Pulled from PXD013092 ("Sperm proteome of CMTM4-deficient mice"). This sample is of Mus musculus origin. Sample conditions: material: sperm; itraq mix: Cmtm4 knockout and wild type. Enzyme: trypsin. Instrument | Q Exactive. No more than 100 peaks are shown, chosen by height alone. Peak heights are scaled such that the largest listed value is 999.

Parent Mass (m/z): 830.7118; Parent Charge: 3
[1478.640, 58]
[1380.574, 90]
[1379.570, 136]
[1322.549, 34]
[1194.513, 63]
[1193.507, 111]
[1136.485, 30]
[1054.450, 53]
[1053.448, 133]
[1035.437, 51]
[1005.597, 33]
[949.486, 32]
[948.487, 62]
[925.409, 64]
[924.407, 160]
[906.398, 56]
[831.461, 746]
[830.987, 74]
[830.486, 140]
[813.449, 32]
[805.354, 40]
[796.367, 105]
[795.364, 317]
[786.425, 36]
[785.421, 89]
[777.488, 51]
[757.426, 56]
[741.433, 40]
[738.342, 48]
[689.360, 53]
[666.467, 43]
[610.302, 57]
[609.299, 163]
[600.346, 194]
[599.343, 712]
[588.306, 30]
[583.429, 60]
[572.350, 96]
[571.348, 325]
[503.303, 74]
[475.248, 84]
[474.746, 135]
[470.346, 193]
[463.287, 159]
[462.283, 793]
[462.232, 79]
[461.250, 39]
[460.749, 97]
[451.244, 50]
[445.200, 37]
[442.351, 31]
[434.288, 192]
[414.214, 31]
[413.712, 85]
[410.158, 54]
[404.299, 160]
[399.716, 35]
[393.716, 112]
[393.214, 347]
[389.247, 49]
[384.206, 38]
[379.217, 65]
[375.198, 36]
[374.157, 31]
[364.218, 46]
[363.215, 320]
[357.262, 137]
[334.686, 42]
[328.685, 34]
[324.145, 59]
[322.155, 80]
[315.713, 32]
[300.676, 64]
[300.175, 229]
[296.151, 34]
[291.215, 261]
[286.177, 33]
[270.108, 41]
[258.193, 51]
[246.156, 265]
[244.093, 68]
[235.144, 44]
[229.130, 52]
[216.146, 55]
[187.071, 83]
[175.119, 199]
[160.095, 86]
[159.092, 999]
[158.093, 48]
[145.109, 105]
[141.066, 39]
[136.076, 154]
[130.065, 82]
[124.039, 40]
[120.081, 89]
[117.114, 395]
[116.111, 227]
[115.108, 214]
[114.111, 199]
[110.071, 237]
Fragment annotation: 110.07 imm(H), 114.11 reporter ion, 115.11 reporter ion, 116.11 reporter ion, 117.11 reporter ion, 120.08 imm(F), 136.08 imm(Y), 145.11 tag ion, 158.09 y1-17, 159.09 imm(W), 160.10 imm(W) M+1, 175.12 y1, 187.07 int GE, 216.15 b1, 229.13 y2-17, 244.09 int GEG, 246.16 y2, 296.15 y5-18^2+, 300.18 b4^2+, 300.68 b4^2+ M+1, 324.15 int HW, 363.22 b2, 364.22 b2 M+1, 375.20 y3, 384.21 b5-18^2+, 393.21 b5^2+, 393.72 b5^2+ M+1, 434.29 a3, 445.20 y4-17, 462.23 y4, 462.28 b3, 463.29 b3 M+1, 474.75 b6^2+, 475.25 b6^2+ M+1, 571.35 a4, 572.35 a4 M+1, 599.34 b4, 600.35 b4 M+1, 609.30 y5, 610.30 y5 M+1, 738.34 y6, 757.43 a5, 785.42 b5, 786.43 b5 M+1, 795.36 y7, 796.37 y7 M+1, 906.40 y8-18, 924.41 y8, 925.41 y8 M+1, 948.49 b6, 949.49 b6 M+1, 1035.44 y9-18, 1053.45 y9, 1054.45 y9 M+1, 1136.49 y10-64, 1193.51 y11-64, 1194.51 y11-64 M+1, 1322.55 y12-64, 1379.57 y13-64, 1380.57 y13-64 M+1, 1478.64 y14-64
Top hit: (itraq4)-AFVHWYVGEGM(ox)EEGEFSEAR
Est. probability: 99%
Molecular formula: C109[13C]3H156N27[15N]O35S
Monoisotopic mass: 2489.1080 Da
Backbone bonds with an ion: 15 of 19
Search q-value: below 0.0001
Residues whose order the peaks leave open: V7-M11